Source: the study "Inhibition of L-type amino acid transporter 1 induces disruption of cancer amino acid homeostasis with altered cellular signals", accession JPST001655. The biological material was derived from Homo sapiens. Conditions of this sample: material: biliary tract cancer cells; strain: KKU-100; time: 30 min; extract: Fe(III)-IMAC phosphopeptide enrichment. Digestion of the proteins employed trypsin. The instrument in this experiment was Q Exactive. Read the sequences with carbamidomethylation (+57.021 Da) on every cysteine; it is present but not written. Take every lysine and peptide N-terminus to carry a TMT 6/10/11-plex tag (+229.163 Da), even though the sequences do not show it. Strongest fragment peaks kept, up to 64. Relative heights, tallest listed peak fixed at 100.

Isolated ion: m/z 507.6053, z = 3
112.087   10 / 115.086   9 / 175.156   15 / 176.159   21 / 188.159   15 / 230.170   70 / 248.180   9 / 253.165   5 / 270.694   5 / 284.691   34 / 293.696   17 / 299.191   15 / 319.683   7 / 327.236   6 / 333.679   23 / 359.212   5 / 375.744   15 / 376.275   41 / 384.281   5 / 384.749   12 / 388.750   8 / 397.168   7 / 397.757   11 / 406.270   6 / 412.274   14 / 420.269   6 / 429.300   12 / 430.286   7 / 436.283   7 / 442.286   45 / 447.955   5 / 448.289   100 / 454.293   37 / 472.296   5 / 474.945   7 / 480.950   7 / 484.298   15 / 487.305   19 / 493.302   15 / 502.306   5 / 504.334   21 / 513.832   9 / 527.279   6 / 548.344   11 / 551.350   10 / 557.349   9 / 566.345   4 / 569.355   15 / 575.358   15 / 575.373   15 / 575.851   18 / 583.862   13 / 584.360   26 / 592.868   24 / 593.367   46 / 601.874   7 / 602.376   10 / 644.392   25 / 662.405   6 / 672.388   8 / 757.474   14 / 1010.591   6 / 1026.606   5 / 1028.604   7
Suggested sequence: S(ph)LRLS(ph)AQK
Probability: 99%
Mods: phosphorylation on S1 and phosphorylation on S5 | Precursor error: +0.7 ppm | Share of listed intensity explained: 31% | Protein match: Targeting protein for Xklp2 (TPX2, Q9ULW0) | Taxon: Homo sapiens | Observed mass: 1519.794 Da
Fragment assignments:
* 112.087 = R-NH3 immonium
* 230.170 = tag ion
* 284.691 = b3-H3PO4 2+
* 333.679 = b3 2+
* 376.275 = y1
* 397.168 = b1
* 412.274 = b2-H3PO4
* 474.945 = p-H3PO4 3+
* 487.305 = y2-NH3
* 504.334 = y2
* 513.832 = y7-H3PO4 2+
* 575.373 = y3
* 644.392 = y4-H3PO4
* 757.474 = y5-H3PO4